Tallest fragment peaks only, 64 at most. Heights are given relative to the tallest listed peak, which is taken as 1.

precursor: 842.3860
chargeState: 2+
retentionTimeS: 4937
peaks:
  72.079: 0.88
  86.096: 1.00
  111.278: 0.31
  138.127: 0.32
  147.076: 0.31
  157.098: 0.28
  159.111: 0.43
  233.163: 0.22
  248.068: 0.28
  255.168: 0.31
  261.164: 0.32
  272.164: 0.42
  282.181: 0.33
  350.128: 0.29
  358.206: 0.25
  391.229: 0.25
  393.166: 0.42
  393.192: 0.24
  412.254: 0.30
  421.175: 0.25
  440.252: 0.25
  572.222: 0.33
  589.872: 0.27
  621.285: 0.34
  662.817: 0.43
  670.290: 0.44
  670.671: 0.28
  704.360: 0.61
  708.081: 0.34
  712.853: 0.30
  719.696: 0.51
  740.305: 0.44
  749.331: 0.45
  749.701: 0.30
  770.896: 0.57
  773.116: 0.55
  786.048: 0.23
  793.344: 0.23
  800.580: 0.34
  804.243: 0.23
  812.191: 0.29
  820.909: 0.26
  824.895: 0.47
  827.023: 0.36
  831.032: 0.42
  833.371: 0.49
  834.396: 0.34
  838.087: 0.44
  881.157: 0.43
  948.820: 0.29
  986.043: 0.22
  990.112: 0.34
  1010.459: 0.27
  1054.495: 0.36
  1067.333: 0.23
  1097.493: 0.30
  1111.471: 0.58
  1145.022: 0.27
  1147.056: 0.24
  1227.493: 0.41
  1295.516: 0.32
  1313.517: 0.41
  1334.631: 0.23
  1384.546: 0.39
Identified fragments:
- 393.192: y(3)
- 670.290: y(5)
- 833.371: y(6)
- 1111.471: y(8)
- 1313.517: y(10)
- 1384.546: y(11)
- 749.331: y(12)^2
- 1295.516: y(10)-18
- 282.181: b(3)-18
- 440.252: b(5)-18
- 159.111: a(2)
- 421.175: internal ASDF
- 572.222: internal MYNY
- 72.079: Imm-V
- 86.096: Imm-L/I
Candidate sequences:
- VSLASDFMYNYMSR	99%
Modified residues: none
Elemental formula: C74H110N18O23S2
Calculated mass: 1682.7433 Da
Explained intensity: 29%
Cleavages seen: 7 of 13
Residues the ladder does not order: V1-S2, S5-D6, F7-M8, N10-Y11, M12-R14

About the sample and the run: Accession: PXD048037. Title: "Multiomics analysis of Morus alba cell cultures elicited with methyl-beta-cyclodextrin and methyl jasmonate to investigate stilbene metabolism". The sample was prepared from Morus alba. The sample: material: suspension culture cells; extract: total protein, phenol extraction, tryptic digest. The proteins had been digested by trypsin. Instrument: 6550 iFunnel Q-TOF LC/MS (fragmentation by CID).